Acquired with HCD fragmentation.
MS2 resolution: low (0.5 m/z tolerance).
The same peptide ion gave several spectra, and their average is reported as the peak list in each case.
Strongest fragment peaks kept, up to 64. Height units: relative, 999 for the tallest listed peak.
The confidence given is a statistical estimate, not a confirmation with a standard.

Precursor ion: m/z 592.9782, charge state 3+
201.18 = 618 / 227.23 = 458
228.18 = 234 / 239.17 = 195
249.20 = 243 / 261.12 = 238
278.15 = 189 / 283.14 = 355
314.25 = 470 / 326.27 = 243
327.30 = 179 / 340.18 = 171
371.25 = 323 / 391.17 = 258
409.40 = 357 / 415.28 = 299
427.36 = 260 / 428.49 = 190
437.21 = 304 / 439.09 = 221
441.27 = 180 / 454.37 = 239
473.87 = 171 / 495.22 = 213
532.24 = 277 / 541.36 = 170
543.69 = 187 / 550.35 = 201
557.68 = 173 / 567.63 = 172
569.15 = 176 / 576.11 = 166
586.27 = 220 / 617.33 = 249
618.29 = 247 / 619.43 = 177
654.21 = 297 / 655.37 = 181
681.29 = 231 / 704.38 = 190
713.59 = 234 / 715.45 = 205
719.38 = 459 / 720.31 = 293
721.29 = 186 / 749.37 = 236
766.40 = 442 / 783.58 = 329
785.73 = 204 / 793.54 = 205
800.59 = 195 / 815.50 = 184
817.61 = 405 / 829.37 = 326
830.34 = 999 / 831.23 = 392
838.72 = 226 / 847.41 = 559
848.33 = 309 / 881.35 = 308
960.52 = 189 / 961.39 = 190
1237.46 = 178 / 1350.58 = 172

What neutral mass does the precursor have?
(m/z − 1.00728) × 3 = 1775.913 Da.

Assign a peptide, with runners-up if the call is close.
- TVLLLNYLQTSHLM(ox)D (0.99)

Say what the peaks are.
618.29,y5
719.38,y6
847.41,y7
960.52,y8
1237.46,y10
1350.58,y11
838.72,y14++
201.18,b2
314.25,b3
427.36,b4
817.61,b7
409.40,b7++
749.37,b13++
415.28,y7-H2O++
848.33,y7 iso1